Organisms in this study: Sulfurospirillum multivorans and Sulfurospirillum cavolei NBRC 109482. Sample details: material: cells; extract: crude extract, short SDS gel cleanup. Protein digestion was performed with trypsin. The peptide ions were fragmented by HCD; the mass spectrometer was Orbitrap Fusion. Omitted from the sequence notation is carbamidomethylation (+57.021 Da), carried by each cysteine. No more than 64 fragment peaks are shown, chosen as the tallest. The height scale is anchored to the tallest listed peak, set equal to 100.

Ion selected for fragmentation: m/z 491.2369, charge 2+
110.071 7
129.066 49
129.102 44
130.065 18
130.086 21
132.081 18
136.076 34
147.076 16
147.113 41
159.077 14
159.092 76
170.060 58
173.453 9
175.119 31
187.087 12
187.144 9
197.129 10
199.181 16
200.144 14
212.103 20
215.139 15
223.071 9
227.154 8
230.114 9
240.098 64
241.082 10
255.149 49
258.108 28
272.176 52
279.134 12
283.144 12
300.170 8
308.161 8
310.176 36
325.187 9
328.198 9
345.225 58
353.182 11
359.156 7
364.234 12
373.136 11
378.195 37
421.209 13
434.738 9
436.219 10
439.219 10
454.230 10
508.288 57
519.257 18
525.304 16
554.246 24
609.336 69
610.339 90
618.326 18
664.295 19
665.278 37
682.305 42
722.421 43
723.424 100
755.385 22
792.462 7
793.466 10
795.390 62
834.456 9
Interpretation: WLQDEYK (99%)
Modified residues: none
Mass error: -1.1 ppm
Intensity explained: 31%
Cleavages seen: 6 of 6
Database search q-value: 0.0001
Measured neutral mass: 980.459 Da
Order not fixed by the main ion series: none
Explained peaks: 129.102 [y1-H2O], 130.086 [y1-NH3], 136.076 [imm(Y)], 147.113 [y1], 159.092 [imm(W)], 272.176 [a2], 300.170 [b2], 310.176 [y2], 373.136 [QDE internal], 421.209 [y3-H2O], 439.219 [y3], 554.246 [y4], 664.295 [y5-H2O], 665.278 [y5-NH3], 682.305 [y5], 795.390 [y6]
Likely interfering peptide: EQLTYGLR/2 at m/z 490.26, with 175.119 [y1], 258.108 [b2], 345.225 [y3], 508.288 [y4], 609.336 [y5], 722.421 [y6]